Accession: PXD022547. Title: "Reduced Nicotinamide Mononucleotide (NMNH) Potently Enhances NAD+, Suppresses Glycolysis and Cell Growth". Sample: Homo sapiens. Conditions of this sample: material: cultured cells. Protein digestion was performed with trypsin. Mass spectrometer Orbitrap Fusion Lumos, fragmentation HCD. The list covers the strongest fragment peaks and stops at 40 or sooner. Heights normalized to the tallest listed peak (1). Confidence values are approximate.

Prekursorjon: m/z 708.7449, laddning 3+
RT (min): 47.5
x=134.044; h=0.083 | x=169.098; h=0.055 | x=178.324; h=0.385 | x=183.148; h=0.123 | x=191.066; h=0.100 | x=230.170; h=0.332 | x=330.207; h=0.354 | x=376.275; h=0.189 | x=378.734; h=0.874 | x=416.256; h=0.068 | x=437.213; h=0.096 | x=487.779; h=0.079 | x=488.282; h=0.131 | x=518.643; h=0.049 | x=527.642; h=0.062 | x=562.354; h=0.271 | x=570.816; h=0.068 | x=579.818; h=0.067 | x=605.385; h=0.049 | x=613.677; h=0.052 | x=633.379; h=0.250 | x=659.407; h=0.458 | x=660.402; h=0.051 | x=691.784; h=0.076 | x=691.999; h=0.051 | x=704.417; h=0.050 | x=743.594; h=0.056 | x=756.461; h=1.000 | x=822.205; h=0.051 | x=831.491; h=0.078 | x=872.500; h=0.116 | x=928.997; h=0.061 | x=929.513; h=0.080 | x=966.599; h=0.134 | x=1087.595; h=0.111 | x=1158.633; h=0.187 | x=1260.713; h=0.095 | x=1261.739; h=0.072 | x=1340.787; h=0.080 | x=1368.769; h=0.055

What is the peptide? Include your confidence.
1) SSTK[TMT6plex]PAAGGTAPLPPWK[TMT6plex] - 0.99

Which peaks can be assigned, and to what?
y4 = 756.461, y4^2+ = 378.734, y3 = 659.407, y3^2+ = 330.207, cleaved tag = 230.170, y2 = 562.354, b4 = 633.379, y1 = 376.275, b11 = 1158.633, y6 = 966.599, b7 = 872.500, b10 = 1087.595, b11-H2O^2+ = 570.816, b11^2+ = 579.818, b13 = 1368.769, int PA = 169.098, a4 = 605.385